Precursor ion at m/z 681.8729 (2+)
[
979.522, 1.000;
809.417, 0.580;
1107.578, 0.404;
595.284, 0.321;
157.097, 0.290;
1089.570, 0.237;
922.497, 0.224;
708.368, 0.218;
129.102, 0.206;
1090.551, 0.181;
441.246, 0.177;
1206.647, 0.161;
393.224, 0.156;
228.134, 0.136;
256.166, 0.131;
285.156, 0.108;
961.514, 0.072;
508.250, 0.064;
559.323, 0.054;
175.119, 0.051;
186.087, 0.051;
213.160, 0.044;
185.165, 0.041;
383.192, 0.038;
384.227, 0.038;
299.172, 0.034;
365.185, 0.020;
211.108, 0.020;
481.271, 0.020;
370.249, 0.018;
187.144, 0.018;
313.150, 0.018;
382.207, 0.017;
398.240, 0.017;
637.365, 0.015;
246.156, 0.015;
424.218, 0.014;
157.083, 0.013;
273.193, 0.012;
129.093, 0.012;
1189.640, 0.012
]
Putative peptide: (carb)-IVQGLTISDFAR - more likely than not
Neutral mass: 1361.731 Da
Assignments: a1+ 129.102 | b1+ 157.097 | y1+ 175.119 | internal-QG 186.087 | internal-VQ 228.134 | y2+ 246.156 | b2+ 256.166 | internal-VQG 285.156 | internal-QGL 299.172 | b3+ 384.227 | y3+ 393.224 | internal-VQGL 398.240 | b4-NH3+ 424.218 | b4+ 441.246 | y4+ 508.250 | y5+ 595.284 | b6-H2O+ 637.365 | y6+ 708.368 | y7+ 809.417 | y8+ 922.497 | y9-H2O+ 961.514 | y9+ 979.522 | y10-H2O+ 1089.570 | y10-NH3+ 1090.551 | y10+ 1107.578 | y11+ 1206.647

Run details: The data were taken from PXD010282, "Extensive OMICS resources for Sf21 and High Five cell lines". The study covers Spodoptera frugiperda and Trichoplusia ni. The peptides come from proteins digested with trypsin. The software merged each recognised isotope cluster into one peak at charge 1.